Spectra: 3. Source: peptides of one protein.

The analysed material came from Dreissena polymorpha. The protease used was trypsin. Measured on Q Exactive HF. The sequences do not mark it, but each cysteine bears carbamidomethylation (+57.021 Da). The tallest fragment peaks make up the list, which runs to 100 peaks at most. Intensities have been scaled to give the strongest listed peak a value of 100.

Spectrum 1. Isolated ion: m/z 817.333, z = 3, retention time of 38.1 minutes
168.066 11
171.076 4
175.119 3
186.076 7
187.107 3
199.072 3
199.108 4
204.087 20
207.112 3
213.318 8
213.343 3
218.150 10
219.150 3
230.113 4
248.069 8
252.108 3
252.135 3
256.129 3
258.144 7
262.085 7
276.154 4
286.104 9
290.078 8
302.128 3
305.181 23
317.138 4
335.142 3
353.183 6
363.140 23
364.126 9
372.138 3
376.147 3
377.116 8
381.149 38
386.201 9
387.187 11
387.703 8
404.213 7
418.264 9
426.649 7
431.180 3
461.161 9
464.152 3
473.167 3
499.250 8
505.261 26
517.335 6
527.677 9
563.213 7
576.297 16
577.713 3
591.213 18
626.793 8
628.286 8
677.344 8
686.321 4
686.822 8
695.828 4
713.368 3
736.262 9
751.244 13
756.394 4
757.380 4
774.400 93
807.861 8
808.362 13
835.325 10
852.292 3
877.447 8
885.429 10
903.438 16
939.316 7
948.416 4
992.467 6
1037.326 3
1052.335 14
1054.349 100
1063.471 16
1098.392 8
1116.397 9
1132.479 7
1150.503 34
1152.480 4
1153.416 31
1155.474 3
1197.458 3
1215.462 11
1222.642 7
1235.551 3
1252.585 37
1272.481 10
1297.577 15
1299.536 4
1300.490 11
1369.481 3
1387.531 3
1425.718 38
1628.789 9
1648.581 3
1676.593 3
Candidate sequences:
1. RCGGCCTSDVFSCEPTATQEK: confident
Peak labels: 199.108 int. PT, 230.113 int. TQ, 248.069 int. SC, 258.144 y2-H2O, 262.085 int. CT, 276.154 y2, 290.078 int. CE, 317.138 b2, 386.201 y3-H2O, 387.187 y3-NH3, 387.703 y7++, 404.213 y3, 426.649 b7++, 431.180 b4, 461.161 b8-H2O++, 499.250 int. PTATQ, 505.261 y4, 527.677 b9++, 563.213 a5, 576.297 y5, 591.213 b5, 677.344 y6, 751.244 b6, 756.394 y7-H2O, 757.380 y7-NH3, 774.400 y7, 852.292 b7, 885.429 y8-H2O, 903.438 y8, 939.316 b8, 1037.326 b9-NH3, 1054.349 b9, 1063.471 y9, 1132.479 y10-H2O, 1150.503 y10, 1153.416 b10, 1297.577 y11, 1300.490 b11, 1387.531 b12, 1676.593 b14

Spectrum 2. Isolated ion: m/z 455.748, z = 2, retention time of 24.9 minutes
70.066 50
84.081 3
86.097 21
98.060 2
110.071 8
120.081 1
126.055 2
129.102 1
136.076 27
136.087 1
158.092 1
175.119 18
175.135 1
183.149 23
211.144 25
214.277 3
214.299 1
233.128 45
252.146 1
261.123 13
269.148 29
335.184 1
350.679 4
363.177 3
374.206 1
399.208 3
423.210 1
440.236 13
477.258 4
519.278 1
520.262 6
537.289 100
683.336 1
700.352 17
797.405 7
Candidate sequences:
1. LPYPGAHR: confident
Peak labels: 70.066 Imm-P, 86.097 Imm-L/I, 110.071 Imm-H, 136.076 Imm-Y, 158.092 y1-NH3, 175.119 y1, 183.149 a2, 211.144 b2, 233.128 int. PY-CO, 261.123 int. PY, 269.148 y5++, 350.679 y6++, 363.177 int. PGAH, 374.206 b3, 399.208 y7++, 423.210 y4-NH3, 440.236 y4, 520.262 y5-NH3, 537.289 y5, 700.352 y6, 797.405 y7

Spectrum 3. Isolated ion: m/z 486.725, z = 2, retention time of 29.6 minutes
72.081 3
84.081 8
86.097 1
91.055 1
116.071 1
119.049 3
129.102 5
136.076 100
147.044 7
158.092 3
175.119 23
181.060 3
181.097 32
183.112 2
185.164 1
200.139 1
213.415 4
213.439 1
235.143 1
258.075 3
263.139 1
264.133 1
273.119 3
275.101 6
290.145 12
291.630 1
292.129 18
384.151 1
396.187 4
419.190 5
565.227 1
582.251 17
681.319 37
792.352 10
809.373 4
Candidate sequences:
1. YQVYEDR: confident
Peak labels: 72.081 Imm-V, 136.076 Imm-Y, 158.092 y1-NH3, 175.119 y1, 235.143 int. VY-CO, 263.139 int. VY, 264.133 a2, 273.119 y2-NH3, 275.101 b2-NH3, 290.145 y2, 291.630 y4++, 292.129 b2, 396.187 y6-H2O++, 419.190 y3, 565.227 y4-NH3, 582.251 y4, 681.319 y5, 792.352 y6-NH3, 809.373 y6

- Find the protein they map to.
  Platelet-derived growth factor (PDGF) family profile domain-containing protein (DPMN_116218, A0A9D4QTC7).

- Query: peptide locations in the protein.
  RCGGCCTSDVFSCEPTATQEK (109-129), LPYPGAHR (138-145), YQVYEDR (176-182).

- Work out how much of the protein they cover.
  36 of 363 residues, which is 10%.